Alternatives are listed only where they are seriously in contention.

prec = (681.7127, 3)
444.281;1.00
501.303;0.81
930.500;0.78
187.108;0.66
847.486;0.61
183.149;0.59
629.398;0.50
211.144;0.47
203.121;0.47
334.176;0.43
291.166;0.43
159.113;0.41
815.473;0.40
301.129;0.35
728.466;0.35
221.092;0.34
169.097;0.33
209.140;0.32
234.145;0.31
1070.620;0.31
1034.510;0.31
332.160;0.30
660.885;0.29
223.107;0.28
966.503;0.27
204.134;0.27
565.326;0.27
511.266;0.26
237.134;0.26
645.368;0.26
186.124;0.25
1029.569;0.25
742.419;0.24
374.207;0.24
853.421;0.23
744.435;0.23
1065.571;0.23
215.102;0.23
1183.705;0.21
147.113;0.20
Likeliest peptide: VSYPIYHIDNIVKPISK(+57.02)
Match probability: 55%
Other possibilities: VSYPIYHIDNIVK(+57.02)PISK, 20%
Peaks accounted for for the leading candidate:
159.113 a2
169.097 b2-H2O
186.124 y1-H2O
187.108 b2
204.134 y1
291.166 y2
332.160 b3-H2O
374.207 int YPI
501.303 y4
511.266 int PIYH
565.326 y14^3+
629.398 y5
660.885 y11^2+
728.466 y6
742.419 y12^2+
847.486 y14^2+
1070.620 y9
1183.705 y10

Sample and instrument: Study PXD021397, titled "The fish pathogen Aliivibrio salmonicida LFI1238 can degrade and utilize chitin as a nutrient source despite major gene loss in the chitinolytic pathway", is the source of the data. Species of origin: Aliivibrio salmonicida LFI1238. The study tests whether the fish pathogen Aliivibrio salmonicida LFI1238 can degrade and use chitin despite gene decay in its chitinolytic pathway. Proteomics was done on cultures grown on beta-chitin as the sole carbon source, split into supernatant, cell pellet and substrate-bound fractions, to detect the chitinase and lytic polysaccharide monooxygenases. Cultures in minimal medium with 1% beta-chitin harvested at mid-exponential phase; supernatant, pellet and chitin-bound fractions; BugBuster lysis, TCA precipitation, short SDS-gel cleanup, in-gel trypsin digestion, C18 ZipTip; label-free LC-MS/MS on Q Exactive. Conditions of this sample: strain: LFI1238; medium: minimal medium with 1% beta-chitin as sole carbon source; time: mid-exponential phase. Proteins were cut into peptides with trypsin. Instrument and fragmentation method: Q Exactive, HCD.